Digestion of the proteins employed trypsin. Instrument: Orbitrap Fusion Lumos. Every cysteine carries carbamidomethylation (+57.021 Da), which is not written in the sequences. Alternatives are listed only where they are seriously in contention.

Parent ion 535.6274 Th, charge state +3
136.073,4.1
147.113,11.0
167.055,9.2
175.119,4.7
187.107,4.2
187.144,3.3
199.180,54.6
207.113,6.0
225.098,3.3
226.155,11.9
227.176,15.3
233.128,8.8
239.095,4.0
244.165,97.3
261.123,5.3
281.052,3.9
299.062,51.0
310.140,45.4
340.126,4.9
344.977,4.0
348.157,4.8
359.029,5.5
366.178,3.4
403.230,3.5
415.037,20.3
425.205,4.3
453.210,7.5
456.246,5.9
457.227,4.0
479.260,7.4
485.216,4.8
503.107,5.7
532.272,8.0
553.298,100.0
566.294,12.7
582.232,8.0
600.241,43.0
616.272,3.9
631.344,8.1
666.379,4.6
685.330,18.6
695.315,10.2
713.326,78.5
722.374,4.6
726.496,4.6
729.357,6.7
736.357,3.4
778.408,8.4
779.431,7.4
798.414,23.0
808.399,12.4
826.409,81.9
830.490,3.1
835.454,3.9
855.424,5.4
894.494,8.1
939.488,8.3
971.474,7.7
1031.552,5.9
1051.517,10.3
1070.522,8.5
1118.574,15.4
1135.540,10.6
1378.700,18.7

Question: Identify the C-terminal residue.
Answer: Lysine (K).

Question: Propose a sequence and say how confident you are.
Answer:
* ILPYSHDLIPPDPK - 0.99

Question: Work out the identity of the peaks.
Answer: 147.113 [y1]; 199.180 [a2]; 225.098 [int. SH]; 226.155 [y2-H2O]; 227.176 [b2]; 233.128 [int. PY-CO]; 244.165 [y2]; 261.123 [int. PY]; 310.140 [int. PPD]; 340.126 [int. SHD]; 348.157 [int. PYS]; 366.178 [int. HDL]; 453.210 [int. SHDL]; 456.246 [y4]; 479.260 [int. HDLI]; 485.216 [int. PYSH]; 553.298 [y5]; 600.241 [int. PYSHD]; 666.379 [y6]; 713.326 [int. PYSHDL]; 798.414 [a7]; 808.399 [b7-H2O]; 826.409 [b7]; 894.494 [y8]; 939.488 [b8]; 1031.552 [y9]; 1118.574 [y10]; 1378.700 [y12]

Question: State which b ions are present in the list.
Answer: b2, b7 and b8.

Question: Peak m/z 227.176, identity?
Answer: Identity of m/z 227.176: b2 - the first 2 residues (IL), charge 1+.

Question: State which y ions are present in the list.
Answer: y1, y2, y4, y5, y6, y8, y9, y10 and y12.

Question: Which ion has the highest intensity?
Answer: The peak at m/z 553.298 is y5: the last 5 residues (PPDPK), charge 1+.